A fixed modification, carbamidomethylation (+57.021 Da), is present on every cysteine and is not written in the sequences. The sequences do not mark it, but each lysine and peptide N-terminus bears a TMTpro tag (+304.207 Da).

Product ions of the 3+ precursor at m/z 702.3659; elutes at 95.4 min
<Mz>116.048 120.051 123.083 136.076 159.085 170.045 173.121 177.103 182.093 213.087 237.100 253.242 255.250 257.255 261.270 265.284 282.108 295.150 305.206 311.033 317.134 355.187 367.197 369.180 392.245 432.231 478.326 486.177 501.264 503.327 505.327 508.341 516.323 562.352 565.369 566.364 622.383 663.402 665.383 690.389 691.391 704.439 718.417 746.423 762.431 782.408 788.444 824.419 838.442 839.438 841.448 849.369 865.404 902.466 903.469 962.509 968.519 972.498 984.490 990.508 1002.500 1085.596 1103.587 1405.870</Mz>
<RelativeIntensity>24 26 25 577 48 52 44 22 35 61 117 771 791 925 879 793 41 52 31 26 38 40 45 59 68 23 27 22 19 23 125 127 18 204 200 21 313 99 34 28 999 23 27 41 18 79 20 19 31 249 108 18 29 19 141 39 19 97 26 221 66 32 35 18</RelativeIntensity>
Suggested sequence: SIGEPDSLYGCGGGK 99%
Mods: only the fixed ones
Chemical formula: C78[13C]14H147N19[15N]4O30S
Monoisotopic mass: 2104.0756 Da
Share of listed intensity explained: 40%
Backbone bonds with an ion: 13 of 14
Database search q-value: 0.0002
Neutral mass: 2104.076 Da
Order not shown by the fragments: G14-K15
Identified fragments: imm(Y) (136.076) | b1 (392.245) | b2 (505.327) | y2 (508.341) | b3 (562.352) | y3 (565.369) | y4 (622.383) | a4 (663.402) | b4 (691.391) | y5 (782.408) | b5 (788.444) | y6 (839.438) | b6 (903.469) | a7 (962.509) | b7-H2O (972.498) | b7 (990.508) | y7 (1002.500) | b8-H2O (1085.596) | b8 (1103.587)

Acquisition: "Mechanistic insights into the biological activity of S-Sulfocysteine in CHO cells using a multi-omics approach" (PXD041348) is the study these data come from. Source species: Cricetulus griseus. Conditions of this sample: run type: fraction series; strain: CHO-K1 GS; material: cells; extract: tryptic peptides, high pH reversed-phase fraction; fraction: fraction 2. Proteins were subjected to digestion with trypsin. The spectra were recorded on timsTOF Pro.